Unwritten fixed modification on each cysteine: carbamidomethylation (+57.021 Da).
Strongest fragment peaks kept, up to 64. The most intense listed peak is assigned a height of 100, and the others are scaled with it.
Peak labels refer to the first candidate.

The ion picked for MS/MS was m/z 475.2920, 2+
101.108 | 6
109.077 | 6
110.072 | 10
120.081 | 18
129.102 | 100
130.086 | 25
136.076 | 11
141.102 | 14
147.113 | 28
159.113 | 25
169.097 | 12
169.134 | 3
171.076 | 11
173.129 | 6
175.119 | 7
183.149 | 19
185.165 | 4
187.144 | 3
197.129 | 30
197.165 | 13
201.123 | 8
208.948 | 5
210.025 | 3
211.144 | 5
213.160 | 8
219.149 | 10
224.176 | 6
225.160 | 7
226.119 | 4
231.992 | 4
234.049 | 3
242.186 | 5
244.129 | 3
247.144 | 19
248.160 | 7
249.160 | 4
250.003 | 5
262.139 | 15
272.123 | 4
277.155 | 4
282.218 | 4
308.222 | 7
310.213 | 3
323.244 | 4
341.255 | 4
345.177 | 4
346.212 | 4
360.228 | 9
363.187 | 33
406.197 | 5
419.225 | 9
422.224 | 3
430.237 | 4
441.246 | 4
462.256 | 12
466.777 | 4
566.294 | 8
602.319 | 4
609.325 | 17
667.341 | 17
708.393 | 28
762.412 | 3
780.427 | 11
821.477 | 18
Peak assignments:
- 129.102: y1-H2O
- 363.187: y3
- 147.113: y1
- 708.393: y6
- 130.086: y1-NH3
- 120.081: immonium F
- 821.477: y7
- 609.325: y5
- 262.139: y2
- 462.256: y4
- 360.228: LVF internal
- 225.160: b2-NH3
- 224.176: b2-H2O
- 101.108: a1
- 242.186: b2
- 346.212: VFV internal
- 466.777: p-NH3++
- 323.244: b3-H2O
- 345.177: y3-H2O
- 341.255: b3
- 244.129: y2-H2O
Interpretation: KLVFVTDK - secure, 99%
Mods: none
Molecular formula: C45H76N10O12
Theoretical neutral mass: 948.5644 Da
Share of listed intensity explained: 50%
Taxon: Homo sapiens
Measured neutral mass: 948.569 Da
Order taken from the database: none

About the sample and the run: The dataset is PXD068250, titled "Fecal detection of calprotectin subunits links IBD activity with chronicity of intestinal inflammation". The sample is from Homo sapiens. enzyme=trypsin. The spectra come from Orbitrap Eclipse, and fragmentation was by HCD.